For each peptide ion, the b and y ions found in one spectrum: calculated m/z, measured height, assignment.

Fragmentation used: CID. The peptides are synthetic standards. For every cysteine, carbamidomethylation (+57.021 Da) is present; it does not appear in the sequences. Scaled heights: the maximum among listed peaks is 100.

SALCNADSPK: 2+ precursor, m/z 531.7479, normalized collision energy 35
- (159.076, 3) b2
- (244.166, 8) y2
- (272.160, 8) b3
- (331.198, 15) y3
- (396.171, 3) y7^2
- (432.191, 6) b4
- (446.225, 6) y4
- (452.713, 100) y8^2
- (488.232, 5) y9^2
- (517.262, 5) y5
- (617.271, 2) b6
- (631.305, 18) y6
- (732.298, 13) b7
- (791.335, 46) y7
- (819.330, 7) b8
- (904.419, 19) y8

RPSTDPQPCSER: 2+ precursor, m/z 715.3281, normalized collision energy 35
- (254.161, 2) b2
- (557.268, 77) b5
- (637.278, 1) y11^2
- (648.277, 2) y5
- (782.379, 4) b7
- (873.388, 100) y7
- (1176.495, 1) y10
- (1255.537, 4) b11
- (1273.548, 3) y11

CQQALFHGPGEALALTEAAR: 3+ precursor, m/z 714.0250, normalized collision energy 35
- (246.156, 5) y2
- (274.145, 1) y5^2
- (289.096, 12) b2
- (317.193, 11) y3
- (330.687, 4) y6^2
- (366.206, 2) y7^2
- (417.155, 7) b3
- (422.748, 1) y8^2
- (443.205, 8) b7^2
- (446.236, 24) y4
- (458.267, 4) y9^2
- (471.716, 11) b8^2
- (488.192, 7) b4
- (520.243, 2) b9^2
- (522.788, 3) y10^2
- (547.283, 66) y5
- (548.753, 21) b10^2
- (551.299, 8) y11^2
- (599.825, 18) y12^2
- (601.276, 20) b5
- (613.275, 39) b11^2
- (628.336, 26) y13^2
- (648.793, 100) b12^2
- (660.367, 76) y6
- (696.865, 64) y14^2
- (705.335, 99) b13^2
- (731.405, 82) y7
- (740.854, 87) b14^2
- (748.345, 8) b6
- (770.399, 25) y15^2
- (797.396, 63) b15^2
- (826.941, 16) y16^2
- (844.489, 42) y8
- (847.920, 18) b16^2
- (862.460, 42) y17^2
- (885.404, 11) b7
- (912.441, 9) b17^2
- (915.526, 28) y9
- (926.489, 66) y18^2
- (942.425, 16) b8
- (947.959, 10) b18^2
- (983.478, 15) b19^2
- (990.518, 8) y19^2
- (1039.478, 2) b9
- (1044.568, 5) y10
- (1096.499, 2) b10
- (1101.590, 2) y11
- (1198.643, 4) y12
- (1225.542, 6) b11
- (1255.664, 5) y13
- (1296.579, 2) b12

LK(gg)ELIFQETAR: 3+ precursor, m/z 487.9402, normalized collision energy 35
- (175.119, 6) y1
- (243.140, 6) b3^2
- (246.156, 7) y2
- (299.682, 2) b4^2
- (302.656, 20) y5^2
- (347.204, 27) y3
- (356.229, 22) b2
- (376.190, 100) y6^2
- (429.758, 49) b6^2
- (432.732, 4) y7^2
- (476.246, 72) y4
- (493.787, 4) b7^2
- (553.796, 7) y9^2
- (558.308, 26) b8^2
- (598.356, 17) b4
- (604.305, 47) y5
- (608.832, 11) b9^2
- (644.351, 4) b10^2
- (674.865, 7) y10^2
- (711.440, 83) b5
- (751.373, 18) y6
- (858.508, 12) b6

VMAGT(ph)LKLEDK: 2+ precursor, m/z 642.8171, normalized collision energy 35
- (231.116, 23) b2
- (262.140, 29) y2
- (302.153, 7) b3
- (359.175, 4) b4
- (373.226, 10) y6^2
- (391.182, 7) y3
- (447.730, 1) b8^2
- (463.733, 4) y7^2
- (492.244, 10) y8^2
- (504.266, 28) y4
- (512.251, 15) b9^2
- (527.763, 86) y9^2
- (540.189, 100) b5
- (569.764, 9) b10^2
- (593.283, 51) y10^2
- (632.361, 27) y5
- (653.273, 4) b6
- (745.445, 24) y6
- (781.368, 11) b7
- (894.452, 16) b8
- (926.459, 9) y7
- (983.481, 13) y8
- (1023.494, 41) b9
- (1054.518, 29) y9
- (1138.521, 19) b10
- (1185.558, 3) y10

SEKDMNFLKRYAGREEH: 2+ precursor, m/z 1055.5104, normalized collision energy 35
- (825.912, 90) y13^2
- (848.933, 7) b14^2
- (861.385, 7) y7
- (883.426, 20) y14^2
- (913.454, 23) b15^2
- (947.473, 20) y15^2
- (965.440, 3) b8
- (977.976, 100) b16^2
- (1017.486, 3) y8

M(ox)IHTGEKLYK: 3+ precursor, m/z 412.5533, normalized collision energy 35
- (147.113, 4) y1
- (261.127, 4) b2
- (276.181, 4) y4^2
- (310.176, 8) y2
- (369.213, 8) y6^2
- (398.186, 19) b3
- (419.737, 19) y7^2
- (423.260, 15) y3
- (463.742, 8) b8^2
- (488.267, 100) y8^2
- (545.273, 27) b9^2
- (551.355, 12) y4
- (685.297, 4) b6

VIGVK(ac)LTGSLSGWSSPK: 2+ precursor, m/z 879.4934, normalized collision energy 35
- (270.181, 4) b3
- (331.198, 15) y3
- (369.250, 5) b4
- (405.758, 1) b8^2
- (418.230, 15) y4
- (431.227, 1) y8^2
- (503.254, 1) y10^2
- (539.355, 24) b5
- (549.332, 3) b11^2
- (553.777, 5) y11^2
- (604.309, 9) y5
- (610.320, 1) y12^2
- (652.439, 31) b6
- (661.330, 35) y6
- (670.882, 2) b13^2
- (695.372, 14) y13^2
- (714.398, 5) b14^2
- (744.906, 10) y14^2
- (748.362, 59) y7
- (753.487, 15) b7
- (757.914, 3) b15^2
- (773.417, 18) y15^2
- (806.441, 4) b16^2
- (810.508, 14) b8
- (829.959, 8) y16^2
- (861.446, 61) y8
- (897.540, 5) b9
- (948.479, 29) y9
- (1005.500, 80) y10
- (1010.624, 17) b10
- (1097.656, 13) b11
- (1106.548, 100) y11
- (1154.678, 5) b12
- (1219.632, 70) y12
- (1340.757, 16) b13
- (1389.737, 46) y13
- (1427.789, 20) b14
- (1514.821, 11) b15
- (1545.827, 9) y15
- (1611.874, 1) b16